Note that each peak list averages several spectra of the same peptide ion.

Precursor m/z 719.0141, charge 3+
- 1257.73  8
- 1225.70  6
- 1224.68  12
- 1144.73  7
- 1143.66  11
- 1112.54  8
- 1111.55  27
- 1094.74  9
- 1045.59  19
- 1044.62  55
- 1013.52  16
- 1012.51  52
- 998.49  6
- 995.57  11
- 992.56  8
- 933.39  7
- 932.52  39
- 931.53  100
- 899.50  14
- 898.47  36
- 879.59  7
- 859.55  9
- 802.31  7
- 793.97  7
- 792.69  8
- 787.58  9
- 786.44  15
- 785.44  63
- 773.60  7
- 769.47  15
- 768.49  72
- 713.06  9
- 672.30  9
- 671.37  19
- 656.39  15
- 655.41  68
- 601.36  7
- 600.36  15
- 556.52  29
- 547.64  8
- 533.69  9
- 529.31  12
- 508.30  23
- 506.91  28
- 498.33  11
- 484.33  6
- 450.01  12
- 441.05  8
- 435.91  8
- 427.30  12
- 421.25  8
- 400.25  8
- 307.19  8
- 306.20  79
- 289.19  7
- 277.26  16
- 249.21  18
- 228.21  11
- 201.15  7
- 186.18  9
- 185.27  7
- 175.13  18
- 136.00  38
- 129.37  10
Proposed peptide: FDHEAANINVLYLFSDMR - firm
Formula: C97H143N25O29S
Calculated mass: 2154.0204 Da
Matched intensity: 81%
Order not fixed by the main ion series: F1-H3
Interpreted peaks: 136.00 [imm(Y)], 175.13 [y1], 289.19 [y2-NH3], 306.20 [y2], 400.25 [b3], 421.25 [y3], 450.01 [b8²⁺], 506.91 [b9²⁺], 508.30 [y4], 529.31 [b4], 556.52 [b10²⁺], 600.36 [b5], 601.36 [b5+i], 655.41 [y5], 656.39 [y5+i], 671.37 [b6], 672.30 [b6+i], 713.06 [p-H2O³⁺], 768.49 [y6], 769.47 [y6+i], 785.44 [b7], 786.44 [b7+i], 898.47 [b8], 899.50 [b8+i], 931.53 [y7], 932.52 [y7+i], 995.57 [y17-H2O²⁺ or b9-NH3], 1012.51 [b9], 1013.52 [b9+i], 1044.62 [y8], 1045.59 [y8+i], 1111.55 [b10], 1112.54 [b10+i], 1143.66 [y9], 1144.73 [y9+i], 1224.68 [b11], 1225.70 [b11+i], 1257.73 [y10]

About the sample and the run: The sample material stems from Zea mays. Fragmented by HCD. Fragment m/z values are accurate only to about 0.5.